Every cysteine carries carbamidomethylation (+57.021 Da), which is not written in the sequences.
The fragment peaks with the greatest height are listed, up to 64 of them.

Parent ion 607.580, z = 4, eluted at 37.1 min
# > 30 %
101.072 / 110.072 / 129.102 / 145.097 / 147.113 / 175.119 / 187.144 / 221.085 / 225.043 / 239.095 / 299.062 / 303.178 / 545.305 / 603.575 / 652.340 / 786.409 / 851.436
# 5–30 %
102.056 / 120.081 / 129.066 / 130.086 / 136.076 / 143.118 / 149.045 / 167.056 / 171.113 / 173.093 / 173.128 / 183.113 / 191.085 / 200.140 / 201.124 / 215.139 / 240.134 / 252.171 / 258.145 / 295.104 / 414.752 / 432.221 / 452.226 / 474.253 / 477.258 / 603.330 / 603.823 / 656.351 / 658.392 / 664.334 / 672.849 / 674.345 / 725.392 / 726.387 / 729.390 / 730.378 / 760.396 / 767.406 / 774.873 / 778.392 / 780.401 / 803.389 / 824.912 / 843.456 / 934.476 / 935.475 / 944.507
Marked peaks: 101.072 Q immonium, 102.056 E immonium, 175.119 y1, 240.134 b2-H2O, 258.145 b2, 303.178 y2, 432.221 y3, 477.258 b8-NH3++, 545.305 y4, 664.334 y10-NH3++, 672.849 y10++, 674.345 y5, 725.392 b6-H2O, 729.390 y11++, 786.409 y12++, 803.389 y6
Suggested sequence: KERLESLNIQREKEELEQR (secure, 99%)
Modified residues: none; Intensity explained: 27%; Source protein: Eukaryotic translation initiation factor 3 subunit A (EIF3A, Q14152); Position in protein: 579-597; Observed mass: 2426.291 Da; Order not fixed by the main ion series: K1-E2, R3-L7, Q10-K13

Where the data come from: The material is from Homo sapiens. Sample conditions: material: primary fibroblasts; treatment: interleukin 1-beta; extract: cytoplasmic fraction; method: Q Exactive, data-dependent, label-free. Proteolysis: trypsin. MS/MS fragmentation: HCD.